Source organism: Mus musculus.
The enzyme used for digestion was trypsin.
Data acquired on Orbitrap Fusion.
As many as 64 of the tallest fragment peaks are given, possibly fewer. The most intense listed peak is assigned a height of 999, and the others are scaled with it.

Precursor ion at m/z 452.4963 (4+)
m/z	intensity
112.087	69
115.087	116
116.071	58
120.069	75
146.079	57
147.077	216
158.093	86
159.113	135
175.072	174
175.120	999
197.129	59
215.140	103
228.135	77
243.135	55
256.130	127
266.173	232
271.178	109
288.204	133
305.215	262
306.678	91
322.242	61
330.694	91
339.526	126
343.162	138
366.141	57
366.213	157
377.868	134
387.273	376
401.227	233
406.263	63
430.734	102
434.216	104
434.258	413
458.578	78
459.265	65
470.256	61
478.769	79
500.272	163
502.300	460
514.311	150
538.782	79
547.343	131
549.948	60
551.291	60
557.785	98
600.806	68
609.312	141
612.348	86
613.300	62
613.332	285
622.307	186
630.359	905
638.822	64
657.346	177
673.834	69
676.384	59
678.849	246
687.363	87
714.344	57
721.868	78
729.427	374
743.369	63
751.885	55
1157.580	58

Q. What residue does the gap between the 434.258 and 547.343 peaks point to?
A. That is a gap of 113.085, so it matches leucine or isoleucine (L/I) (residue mass 113.084).

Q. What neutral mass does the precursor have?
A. First m/z − 1.00728, then × 4: 1805.956 Da.

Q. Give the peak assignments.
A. y1+ +R = 175.120; y4++ +LSR = 266.173; y5++ +E = 330.694; y6++ +A = 366.213; y7++ +E = 430.734; y8+++ +R = 339.526; y9+++ +D = 377.868; y11++ +LE = 687.363; y11+++ = 458.578; b1+ +[TMTpro]-E = 434.258; b2+ +L = 547.343; b3+ +E = 676.384; b6++ +DRE = 538.782; b8++ +AE = 638.822; y1-NH3+ = 158.093; y3-NH3+ = 401.227; y4-NH3+ = 514.311; y8-NH3++ = 500.272; y9-NH3++ = 557.785; y10-NH3++ = 622.307; y11-NH3++ = 678.849; a1+ = 406.263; LE-CO internal = 215.140; LE internal = 243.135; Imm-R-NH3 = 112.087; whole tag = 305.215

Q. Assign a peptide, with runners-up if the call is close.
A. [TMTpro]-ELEDREAELSRR (confidence 99%)